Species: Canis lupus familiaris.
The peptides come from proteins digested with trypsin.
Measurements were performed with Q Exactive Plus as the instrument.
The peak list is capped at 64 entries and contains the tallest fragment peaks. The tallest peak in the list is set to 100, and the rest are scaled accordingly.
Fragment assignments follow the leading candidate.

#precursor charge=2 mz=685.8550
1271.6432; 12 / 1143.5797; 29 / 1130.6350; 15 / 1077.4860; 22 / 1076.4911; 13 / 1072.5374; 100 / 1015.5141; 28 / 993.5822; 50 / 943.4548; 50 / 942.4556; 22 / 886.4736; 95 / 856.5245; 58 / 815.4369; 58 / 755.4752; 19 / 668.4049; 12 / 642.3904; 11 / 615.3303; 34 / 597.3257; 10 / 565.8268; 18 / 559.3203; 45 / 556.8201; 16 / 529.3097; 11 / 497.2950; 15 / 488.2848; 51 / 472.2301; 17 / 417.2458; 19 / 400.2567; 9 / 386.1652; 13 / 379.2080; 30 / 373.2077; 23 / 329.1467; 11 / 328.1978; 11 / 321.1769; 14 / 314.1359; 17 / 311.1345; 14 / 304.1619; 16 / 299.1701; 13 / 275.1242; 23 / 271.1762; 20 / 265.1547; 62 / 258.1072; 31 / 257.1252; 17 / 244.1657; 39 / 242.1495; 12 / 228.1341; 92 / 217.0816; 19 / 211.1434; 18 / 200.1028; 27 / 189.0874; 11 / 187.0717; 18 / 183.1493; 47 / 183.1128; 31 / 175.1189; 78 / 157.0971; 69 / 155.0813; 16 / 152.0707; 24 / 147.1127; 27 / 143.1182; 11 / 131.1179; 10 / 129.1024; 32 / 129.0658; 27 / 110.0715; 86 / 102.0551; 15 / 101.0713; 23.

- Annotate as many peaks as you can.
  101.07: imm(Q)
102.06: imm(E)
129.10: a2
157.10: b2
175.12: y1
200.10: int. GAA
228.13: b3
257.13: int. GAAG
258.11: int. AGE
271.18: a4
299.17: b4
304.16: y2
311.13: int. EAQ-H2O
329.15: int. EAQ
386.17: int. GEAQ
417.25: y3
488.28: y4
559.32: y5
815.44: y7
886.47: y8
1015.51: y9
1072.54: y10
1143.58: y11
1271.64: y13

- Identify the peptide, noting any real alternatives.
  VGAAGEAQQAALER, 99%
Probably mixed in: IQHHTLLASPVR (2+, m/z 686.40): b2 242.15, b3 379.21, y5 529.31, y6 642.39, y7 755.48, y8 856.52, y9 993.58, y10 1130.64